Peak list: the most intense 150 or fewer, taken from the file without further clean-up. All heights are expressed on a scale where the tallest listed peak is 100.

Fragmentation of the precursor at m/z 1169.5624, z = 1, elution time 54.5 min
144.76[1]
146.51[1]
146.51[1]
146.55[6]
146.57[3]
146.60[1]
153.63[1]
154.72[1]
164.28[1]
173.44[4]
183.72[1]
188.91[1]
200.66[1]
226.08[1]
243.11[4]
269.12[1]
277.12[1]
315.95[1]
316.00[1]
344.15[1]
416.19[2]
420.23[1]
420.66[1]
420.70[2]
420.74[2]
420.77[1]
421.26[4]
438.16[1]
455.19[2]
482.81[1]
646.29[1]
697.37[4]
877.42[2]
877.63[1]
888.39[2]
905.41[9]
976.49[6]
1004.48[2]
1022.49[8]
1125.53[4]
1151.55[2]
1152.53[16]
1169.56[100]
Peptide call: NQTEFERVF
Reliability: very high
Other candidates: none in contention
PTMs: none; Error: +3.3 ppm; Share of listed intensity explained: 76%; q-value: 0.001; Protein match: Cyclin-dependent kinase 9 (CDK9, P50750); Location: 364-372; Neutral mass: 1168.555 Da; Order not fixed by the main ion series: N1-Q2, F5-E6
Peak labels: b2 = 243.11 | internal-EF = 277.12 | b3 = 344.15 | y3 = 421.26 | b4-H2O = 455.19 | y5 = 697.37 | a7 = 877.42 | b7-NH3 = 888.39 | b7 = 905.41 | a8 = 976.49 | b8 = 1004.48 | precursor-H2O = 1151.55 | precursor-NH3 = 1152.53 | precursor = 1169.56

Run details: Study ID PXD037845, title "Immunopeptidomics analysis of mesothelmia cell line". The sample under study is from Homo sapiens. These peptides were analyzed without prior protease digestion. Mass spectrometer used: Orbitrap Fusion.